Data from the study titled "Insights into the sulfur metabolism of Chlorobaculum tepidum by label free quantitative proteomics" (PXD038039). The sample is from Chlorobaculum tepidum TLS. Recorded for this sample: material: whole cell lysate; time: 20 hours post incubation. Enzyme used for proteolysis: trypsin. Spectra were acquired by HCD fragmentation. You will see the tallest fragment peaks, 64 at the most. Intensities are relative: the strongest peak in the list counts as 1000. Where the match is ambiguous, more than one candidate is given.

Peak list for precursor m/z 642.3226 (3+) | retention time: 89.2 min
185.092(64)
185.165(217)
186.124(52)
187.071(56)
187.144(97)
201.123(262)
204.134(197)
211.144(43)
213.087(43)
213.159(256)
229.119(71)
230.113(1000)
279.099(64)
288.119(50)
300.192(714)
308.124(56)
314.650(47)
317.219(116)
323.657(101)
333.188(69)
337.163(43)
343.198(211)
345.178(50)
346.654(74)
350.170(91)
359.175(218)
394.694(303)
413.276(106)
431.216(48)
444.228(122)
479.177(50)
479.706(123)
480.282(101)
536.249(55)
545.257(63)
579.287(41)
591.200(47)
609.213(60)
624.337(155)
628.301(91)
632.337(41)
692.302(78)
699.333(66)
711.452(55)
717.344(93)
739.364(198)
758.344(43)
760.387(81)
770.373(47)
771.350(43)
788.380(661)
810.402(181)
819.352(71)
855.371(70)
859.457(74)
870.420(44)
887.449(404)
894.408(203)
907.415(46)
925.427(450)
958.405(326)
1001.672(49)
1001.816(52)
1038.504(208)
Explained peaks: 204.134 [y2 +GK] | 317.219 [y3 +L] | 480.282 [y4 +Y] | 624.337 [y6 +GS] | 739.364 [y7 +D] | 810.402 [y8 +A] | 925.427 [y9 +D] | 1038.504 [y10 +I] | 431.216 [b4] | 545.257 [b5 +N] | 323.657 [b6^2 +T] | 717.344 [b7 +A] | 359.175 [b7^2] | 788.380 [b8 +A] | 394.694 [b8^2] | 887.449 [b9 +V] | 444.228 [b9^2] | 186.124 [y2-H2O] | 300.192 [y3-NH3] | 907.415 [y9-H2O] | 628.301 [b6-H2O] | 314.650 [b6-H2O^2] | 699.333 [b7-H2O] | 350.170 [b7-H2O^2] | 770.373 [b8-H2O] | 771.350 [b8-NH3] | 870.420 [b9-NH3] | 760.387 [a8] | 859.457 [a9] | 185.165 [internal-VI-CO] | 187.071 [internal-DA] | 201.123 [internal-ID-CO] | 213.159 [internal-VI] | 229.119 [internal-ID] | 308.124 [internal-GSY] | 343.198 [internal-TAAV]
Possible sequences:
- GVHHNTAAVIDADGSYLGK (almost certain)
PTMs: none
Molecular formula: C83H129N25O28
Calculated monoisotopic mass: 1923.9439 Da
Precursor mass error: +1.1 ppm
Explained intensity: 67%
Bond coverage: 13 of 18
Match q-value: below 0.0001
Protein's organism: Chlorobaculum tepidum
Precursor neutral mass: 1923.946 Da
Order taken from the database: G1-H4, G14-S15, G18-K19